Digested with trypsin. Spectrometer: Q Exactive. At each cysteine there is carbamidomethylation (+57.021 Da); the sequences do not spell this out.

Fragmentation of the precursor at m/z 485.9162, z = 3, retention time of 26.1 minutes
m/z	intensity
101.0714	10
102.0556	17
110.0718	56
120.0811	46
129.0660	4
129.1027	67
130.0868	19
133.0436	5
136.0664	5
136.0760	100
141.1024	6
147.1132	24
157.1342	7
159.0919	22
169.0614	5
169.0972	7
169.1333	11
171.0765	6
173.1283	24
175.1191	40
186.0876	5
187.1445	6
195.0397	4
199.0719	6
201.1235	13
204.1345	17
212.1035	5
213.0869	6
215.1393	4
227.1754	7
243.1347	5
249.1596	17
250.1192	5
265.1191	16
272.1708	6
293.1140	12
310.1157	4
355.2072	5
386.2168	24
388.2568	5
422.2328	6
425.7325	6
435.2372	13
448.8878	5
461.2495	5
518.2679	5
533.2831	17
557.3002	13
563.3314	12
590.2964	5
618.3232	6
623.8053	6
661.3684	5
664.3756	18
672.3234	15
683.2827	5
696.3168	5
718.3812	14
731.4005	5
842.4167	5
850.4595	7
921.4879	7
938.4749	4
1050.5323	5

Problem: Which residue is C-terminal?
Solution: That is arginine (R).

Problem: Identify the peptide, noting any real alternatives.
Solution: IYEEAWTKYPR
Est. probability: 0.99

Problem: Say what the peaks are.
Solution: 175.1191 y1 +R | 272.1708 y2 +P | 435.2372 y3 +Y | 563.3314 y4 +K | 664.3756 y5 +T | 850.4595 y6 +W | 425.7325 y6++ | 921.4879 y7 +A | 461.2495 y7++ | 1050.5323 y8 +E | 590.2964 y9++ +E | 249.1596 a2 | 102.0556 imm. E | 136.0760 imm. Y | 159.0919 imm. W

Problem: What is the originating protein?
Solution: N-alpha-acetyltransferase 15, NatA auxiliary subunit (Naa15, Q80UM3), residues 279 to 289.

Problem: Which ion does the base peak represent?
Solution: The ion observed at m/z 136.0760 is imm. Y. It represents the immonium ion of tyrosine.